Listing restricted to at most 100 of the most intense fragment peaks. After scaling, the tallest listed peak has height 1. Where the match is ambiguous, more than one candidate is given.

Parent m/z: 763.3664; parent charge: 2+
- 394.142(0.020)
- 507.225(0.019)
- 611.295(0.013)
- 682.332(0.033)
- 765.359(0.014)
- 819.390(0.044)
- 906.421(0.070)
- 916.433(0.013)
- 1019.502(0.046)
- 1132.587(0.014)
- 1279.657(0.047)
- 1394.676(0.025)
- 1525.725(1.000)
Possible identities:
* MDFILSHALYC[Carbamidomethyl]R [99%]
Modifications: carbamidomethylation on C11
Calculated monoisotopic mass: 1524.7217 Da
Mass error: -2.3 ppm
Bond coverage: 8 of 11
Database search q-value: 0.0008
Order not shown by the fragments: L9-R12
Peaks accounted for: [(611.30, "y4"), (682.33, "y5"), (819.39, "y6"), (906.42, "y7"), (1019.50, "y8"), (1132.59, "y9"), (1279.66, "y10"), (1394.68, "y11"), (394.14, "b3"), (507.23, "b4"), (1525.73, "precursor")]

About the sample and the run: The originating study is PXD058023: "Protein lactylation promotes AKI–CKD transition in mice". Sample species: Mus musculus. Experimental condition: material: kidney. Cleavage enzyme: trypsin. For these measurements the instrument was timsTOF Pro. These are deconvoluted peaks, so an ion of higher charge, the precursor included, can appear at its 1+ m/z.